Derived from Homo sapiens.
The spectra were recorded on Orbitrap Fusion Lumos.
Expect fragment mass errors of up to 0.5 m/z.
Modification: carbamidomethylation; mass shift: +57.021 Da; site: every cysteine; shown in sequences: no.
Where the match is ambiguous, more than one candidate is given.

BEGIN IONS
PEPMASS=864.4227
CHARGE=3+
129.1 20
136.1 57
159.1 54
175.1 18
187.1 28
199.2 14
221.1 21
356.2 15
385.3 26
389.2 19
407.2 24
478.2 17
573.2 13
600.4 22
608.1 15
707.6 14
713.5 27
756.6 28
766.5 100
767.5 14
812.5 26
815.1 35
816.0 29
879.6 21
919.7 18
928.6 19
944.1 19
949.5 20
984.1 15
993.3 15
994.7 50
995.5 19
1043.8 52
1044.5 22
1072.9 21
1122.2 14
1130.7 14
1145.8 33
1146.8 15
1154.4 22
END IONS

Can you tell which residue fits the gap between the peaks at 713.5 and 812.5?
The two peaks differ by 99.0; this matches valine (V), residue mass 99.1.

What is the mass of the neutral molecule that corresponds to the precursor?
Subtract 1.00728 from the m/z and multiply the result by 3: 2590.246 Da.

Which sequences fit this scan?
SVYGVTEESQAQS(+79.97)PVHVLSQPIR (0.98)

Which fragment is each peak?
136.1 is imm(Y), 159.1 is a2, 175.1 is y1, 187.1 is b2, 385.3 is y3, 389.2 is b4-H2O, 407.2 is b4, 600.4 is y5, 608.1 is y11-H3PO4^2, 707.6 is y13-H3PO4^2, 713.5 is y6, 756.6 is y13^2, 812.5 is y7, 815.1 is y15-H3PO4^2, 879.6 is y16-H3PO4^2, 919.7 is y16-H2O^2, 928.6 is y16^2, 944.1 is y17-H3PO4^2, 949.5 is y8, 984.1 is y17-H2O^2, 993.3 is y17^2, 994.7 is y18-H3PO4^2, 1043.8 is y18^2, 1145.8 is y10, 1146.8 is y10 13C